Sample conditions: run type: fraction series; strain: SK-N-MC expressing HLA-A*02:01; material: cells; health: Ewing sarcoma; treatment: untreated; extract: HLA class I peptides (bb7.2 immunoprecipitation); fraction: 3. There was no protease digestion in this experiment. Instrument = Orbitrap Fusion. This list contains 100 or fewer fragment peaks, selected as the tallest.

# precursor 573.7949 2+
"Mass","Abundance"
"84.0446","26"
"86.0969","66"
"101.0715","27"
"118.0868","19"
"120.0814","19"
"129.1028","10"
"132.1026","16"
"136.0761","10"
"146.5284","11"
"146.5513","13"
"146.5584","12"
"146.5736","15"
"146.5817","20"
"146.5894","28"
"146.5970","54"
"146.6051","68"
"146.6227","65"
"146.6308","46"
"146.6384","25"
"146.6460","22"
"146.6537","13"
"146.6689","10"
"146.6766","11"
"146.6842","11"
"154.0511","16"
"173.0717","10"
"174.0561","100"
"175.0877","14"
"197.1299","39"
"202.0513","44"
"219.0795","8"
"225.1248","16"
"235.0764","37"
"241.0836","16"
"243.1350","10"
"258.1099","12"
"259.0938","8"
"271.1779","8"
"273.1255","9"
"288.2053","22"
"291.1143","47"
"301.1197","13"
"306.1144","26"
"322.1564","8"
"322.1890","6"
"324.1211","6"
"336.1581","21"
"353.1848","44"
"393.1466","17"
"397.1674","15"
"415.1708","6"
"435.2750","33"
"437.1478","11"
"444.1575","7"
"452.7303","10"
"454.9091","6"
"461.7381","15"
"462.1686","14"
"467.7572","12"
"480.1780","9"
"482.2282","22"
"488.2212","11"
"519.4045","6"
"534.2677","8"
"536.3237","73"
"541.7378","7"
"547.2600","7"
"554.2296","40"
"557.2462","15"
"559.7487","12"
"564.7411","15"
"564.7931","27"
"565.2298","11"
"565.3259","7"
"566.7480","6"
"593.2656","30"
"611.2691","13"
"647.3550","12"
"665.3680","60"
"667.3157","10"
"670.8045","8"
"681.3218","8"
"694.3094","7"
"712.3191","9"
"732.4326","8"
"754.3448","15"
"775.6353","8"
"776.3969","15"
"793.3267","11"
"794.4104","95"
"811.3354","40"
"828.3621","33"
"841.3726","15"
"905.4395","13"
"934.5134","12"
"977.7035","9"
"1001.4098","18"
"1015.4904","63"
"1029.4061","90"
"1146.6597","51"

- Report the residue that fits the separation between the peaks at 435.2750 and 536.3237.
  The peaks are 101.0487 apart, matching threonine (T) with residue mass 101.0477.

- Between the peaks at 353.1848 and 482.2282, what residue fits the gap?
  Gap: 129.0434 | Match: glutamate (E) | Residue mass: 129.0426

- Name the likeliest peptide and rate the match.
  [Gln->pyro-Glu]-QLQEETFRL (99%)

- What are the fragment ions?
  a1: 84.0446
imm(L/I): 86.0969
imm(Q): 101.0715
imm(F): 120.0814
y1: 132.1026
a2: 197.1299
b2: 225.1248
y2-NH3: 271.1779
y2: 288.2053
b3-NH3: 336.1581
b3: 353.1848
y3: 435.2750
y7-H2O^2+: 452.7303
y7^2+: 461.7381
b4: 482.2282
internal-ETFR: 534.2677
y4: 536.3237
prec-H2O^2+: 564.7931
b5-H2O: 593.2656
b5: 611.2691
y5-H2O: 647.3550
y5: 665.3680
b6-H2O: 694.3094
b6: 712.3191
y6-H2O: 776.3969
y6: 794.4104
b7-H2O: 841.3726
y7-NH3: 905.4395
b8: 1015.4904

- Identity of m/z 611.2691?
  That peak, m/z 611.2691, is b5: the first 5 residues (QLQEE), charge 1+.

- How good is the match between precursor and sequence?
  m/z calculated: 573.7931. Resulting error: +3.1 ppm.

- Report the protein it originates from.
  Protein Hook homolog 3 (HOOK3, Q86VS8), residues 253 to 261.

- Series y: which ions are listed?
  y1, y2, y3, y4, y5, y6 and y7.